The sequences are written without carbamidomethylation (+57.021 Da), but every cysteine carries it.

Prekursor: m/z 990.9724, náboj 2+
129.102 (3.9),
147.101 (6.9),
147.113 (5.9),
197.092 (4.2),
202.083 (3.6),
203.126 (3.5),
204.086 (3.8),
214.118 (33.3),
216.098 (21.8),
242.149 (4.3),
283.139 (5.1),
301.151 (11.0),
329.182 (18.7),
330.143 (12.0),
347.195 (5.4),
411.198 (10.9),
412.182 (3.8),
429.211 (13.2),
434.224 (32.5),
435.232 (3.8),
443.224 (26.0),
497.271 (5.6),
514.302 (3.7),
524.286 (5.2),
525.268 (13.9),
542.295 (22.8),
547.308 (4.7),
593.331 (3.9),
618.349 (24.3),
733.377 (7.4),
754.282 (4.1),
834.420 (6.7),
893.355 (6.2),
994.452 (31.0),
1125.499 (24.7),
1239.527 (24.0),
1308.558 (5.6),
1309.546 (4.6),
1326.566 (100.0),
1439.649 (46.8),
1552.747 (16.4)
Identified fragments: 129.102 (y1-H2O), 147.113 (y1), 197.092 (b2-NH3), 202.083 (int NS), 214.118 (b2), 216.098 (int SQ), 242.149 (int QL), 283.139 (b3-H2O), 301.151 (b3), 329.182 (y3-H2O), 330.143 (int NSQ), 347.195 (y3), 411.198 (b4-H2O), 412.182 (b4-NH3), 429.211 (b4), 434.224 (y4), 443.224 (int NSQL), 514.302 (a5), 524.286 (b5-H2O), 525.268 (b5-NH3), 542.295 (b5), 547.308 (y5), 618.349 (y6), 733.377 (y7), 834.420 (y8), 994.452 (y9), 1125.499 (y10), 1239.527 (y11), 1308.558 (y12-H2O), 1309.546 (y12-NH3), 1326.566 (y12), 1439.649 (y13), 1552.747 (y14)
Likeliest peptide: VNSQLISNMCTDALSAEK, probability 99%
Calculated monoisotopic mass: 1979.9292 Da; Bonds covered: 15 of 17; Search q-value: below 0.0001; Protein match: Pyrophosphate--fructose 6-phosphate 1-phosphotransferase subunit alpha (LOC101246811, A0A3Q7JDF2); Location: 240-257; Precursor neutral mass: 1979.930 Da; Stretches of unproven order: V1-N2, A16-E17

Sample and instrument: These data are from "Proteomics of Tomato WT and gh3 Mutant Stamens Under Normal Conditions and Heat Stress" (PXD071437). Species: Solanum lycopersicum. Sample conditions: strain: Micro-Tom; material: stamens from 10 mm floral buds. Peptides were produced with trypsin as the protease. Data were collected on Q Exactive.